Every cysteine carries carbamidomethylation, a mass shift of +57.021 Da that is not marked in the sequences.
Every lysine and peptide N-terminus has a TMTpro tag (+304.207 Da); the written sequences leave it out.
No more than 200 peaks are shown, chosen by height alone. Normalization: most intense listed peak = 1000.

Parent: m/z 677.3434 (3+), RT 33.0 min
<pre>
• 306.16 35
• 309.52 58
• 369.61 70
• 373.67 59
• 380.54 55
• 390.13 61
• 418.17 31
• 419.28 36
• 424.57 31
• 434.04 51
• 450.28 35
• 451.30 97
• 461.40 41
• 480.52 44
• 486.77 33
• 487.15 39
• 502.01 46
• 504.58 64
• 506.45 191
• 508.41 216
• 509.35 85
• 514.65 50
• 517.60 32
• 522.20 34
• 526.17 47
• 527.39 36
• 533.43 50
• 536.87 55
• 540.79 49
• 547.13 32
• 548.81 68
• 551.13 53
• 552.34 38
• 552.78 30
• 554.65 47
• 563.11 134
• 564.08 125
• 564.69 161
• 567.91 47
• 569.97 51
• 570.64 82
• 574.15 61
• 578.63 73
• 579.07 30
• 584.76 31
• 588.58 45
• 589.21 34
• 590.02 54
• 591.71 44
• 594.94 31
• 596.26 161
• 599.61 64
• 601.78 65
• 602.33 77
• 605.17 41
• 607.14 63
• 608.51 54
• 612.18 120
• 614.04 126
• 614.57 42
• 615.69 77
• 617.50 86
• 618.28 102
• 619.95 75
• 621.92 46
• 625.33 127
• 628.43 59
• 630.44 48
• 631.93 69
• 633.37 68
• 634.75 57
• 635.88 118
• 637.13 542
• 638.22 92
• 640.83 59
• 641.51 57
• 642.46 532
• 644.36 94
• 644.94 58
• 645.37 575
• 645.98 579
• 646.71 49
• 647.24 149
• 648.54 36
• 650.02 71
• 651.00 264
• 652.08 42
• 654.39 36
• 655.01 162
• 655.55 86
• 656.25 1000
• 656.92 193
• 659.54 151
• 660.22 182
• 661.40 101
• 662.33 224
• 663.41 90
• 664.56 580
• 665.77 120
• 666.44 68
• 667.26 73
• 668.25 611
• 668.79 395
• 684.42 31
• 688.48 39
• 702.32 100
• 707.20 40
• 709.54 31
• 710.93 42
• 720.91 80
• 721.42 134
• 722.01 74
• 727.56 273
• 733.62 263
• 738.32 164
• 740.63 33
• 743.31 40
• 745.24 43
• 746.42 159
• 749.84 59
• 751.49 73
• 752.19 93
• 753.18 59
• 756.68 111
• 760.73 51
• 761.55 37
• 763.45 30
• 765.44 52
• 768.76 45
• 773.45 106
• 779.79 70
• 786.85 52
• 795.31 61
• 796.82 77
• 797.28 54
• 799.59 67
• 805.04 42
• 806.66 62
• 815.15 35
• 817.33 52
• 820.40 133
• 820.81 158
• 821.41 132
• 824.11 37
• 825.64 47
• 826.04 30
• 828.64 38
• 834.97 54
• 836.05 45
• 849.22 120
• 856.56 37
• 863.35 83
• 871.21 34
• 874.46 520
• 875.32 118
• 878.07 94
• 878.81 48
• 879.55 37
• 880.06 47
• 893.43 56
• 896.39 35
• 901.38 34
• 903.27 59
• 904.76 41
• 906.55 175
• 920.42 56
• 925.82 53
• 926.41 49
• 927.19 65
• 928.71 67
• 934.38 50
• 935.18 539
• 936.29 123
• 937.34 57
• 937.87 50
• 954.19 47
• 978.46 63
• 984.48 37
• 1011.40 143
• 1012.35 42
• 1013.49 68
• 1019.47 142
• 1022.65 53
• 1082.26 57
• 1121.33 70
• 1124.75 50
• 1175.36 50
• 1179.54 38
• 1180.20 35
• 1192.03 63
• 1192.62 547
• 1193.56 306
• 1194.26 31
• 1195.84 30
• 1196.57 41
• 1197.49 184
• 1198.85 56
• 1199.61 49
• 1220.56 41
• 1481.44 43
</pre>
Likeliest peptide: QNAQCLHGDIAQSQR
How sure: 99%
Elemental formula: C76[13C]7H137N27[15N]2O28S
Calculated mass: 2029.0084 Da
Precursor mass error: -0.0 ppm
Intensity explained: 14%
Bonds covered: 9 of 14
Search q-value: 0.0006
From protein: ATP-dependent RNA helicase DDX50 (Ddx50, Q99MJ9)
Location: 410-424
Organism: Mus musculus
Precursor neutral mass: 2029.008 Da
Order not shown by the fragments: Q1-A3, A11-Q12, S13-R15
Peak annotations:
ion	m/z
y3	390.13
y9++	506.45
y10++	563.11
y5	589.21
b3	618.28
b9++	664.56
y6	702.32
b10++	721.42
b4	746.42
y7	817.33
b12++	820.81
y8	874.46
y8 isotope	875.32
b5	906.55
y9	1011.40
y9 isotope	1012.35
b6	1019.47

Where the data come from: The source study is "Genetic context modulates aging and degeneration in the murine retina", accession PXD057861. organism=Mus musculus. Proteomics part of a multi-omics study of retinal aging across nine genetically diverse mouse strains (C57BL/6J, 129S1/SvImJ, NZO/HlLtJ, WSB/EiJ, CAST/EiJ, PWK/PhJ, NOD/ShiLtJ, A/J, BALB/cJ) at 4, 12 and 18+ months in both sexes. Retinal samples were randomized into TMTpro 16-plex multiplexes with a pooled carrier channel, so each run mixes strains and ages. Recorded for this sample: material: retina; mixed conditions: nine mouse strains at 4, 12 and 18 months, both sexes, plus pooled carrier channel. The peptides result from digestion with trypsin. Acquisition: CID on Orbitrap Eclipse. Fragment masses are of low resolution, good to about 0.5 m/z.